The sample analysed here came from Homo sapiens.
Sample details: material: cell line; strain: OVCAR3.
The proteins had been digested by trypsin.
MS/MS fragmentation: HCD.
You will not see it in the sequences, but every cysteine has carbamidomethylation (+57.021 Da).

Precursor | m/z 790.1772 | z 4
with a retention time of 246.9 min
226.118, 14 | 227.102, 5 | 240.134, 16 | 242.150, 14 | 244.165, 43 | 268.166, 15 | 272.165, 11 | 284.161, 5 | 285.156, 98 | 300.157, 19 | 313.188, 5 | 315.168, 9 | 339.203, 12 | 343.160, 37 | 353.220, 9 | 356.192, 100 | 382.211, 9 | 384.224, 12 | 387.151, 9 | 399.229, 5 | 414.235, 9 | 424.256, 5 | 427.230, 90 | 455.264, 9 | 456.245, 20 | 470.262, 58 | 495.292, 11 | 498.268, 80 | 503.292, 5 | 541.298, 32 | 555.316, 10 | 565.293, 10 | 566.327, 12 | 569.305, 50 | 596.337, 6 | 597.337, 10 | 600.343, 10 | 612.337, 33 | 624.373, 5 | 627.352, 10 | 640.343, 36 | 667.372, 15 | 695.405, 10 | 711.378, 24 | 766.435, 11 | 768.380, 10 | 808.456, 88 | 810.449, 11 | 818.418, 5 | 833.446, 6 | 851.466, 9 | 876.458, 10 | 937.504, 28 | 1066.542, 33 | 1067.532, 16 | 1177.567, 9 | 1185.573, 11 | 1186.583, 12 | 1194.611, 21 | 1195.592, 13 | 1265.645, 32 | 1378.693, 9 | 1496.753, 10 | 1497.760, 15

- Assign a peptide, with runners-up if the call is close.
  - (carb)-AVAAAAAAAVTPAAIAAATTTLAQEEPVAAPEPK 0.99

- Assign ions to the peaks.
  - 227.102: internal EP
- 240.134: internal PAA
- 242.150: internal VAA
- 244.165: y2
- 268.166: internal PVA
- 285.156: b3
- 313.188: internal LAQ
- 315.168: internal AAAT
- 339.203: internal PVAA
- 353.220: internal PAAI
- 356.192: b4
- 387.151: internal QEE
- 414.235: internal TLAQ
- 424.256: internal PAAIA
- 427.230: b5
- 470.262: y4
- 495.292: internal PAAIAA
- 498.268: b6
- 541.298: y5
- 569.305: b7
- 612.337: y6
- 640.343: b8
- 711.378: b9
- 808.456: y8
- 810.449: b10
- 937.504: y9
- 1066.542: y10
- 1177.567: y11-NH3
- 1194.611: y11
- 1265.645: y12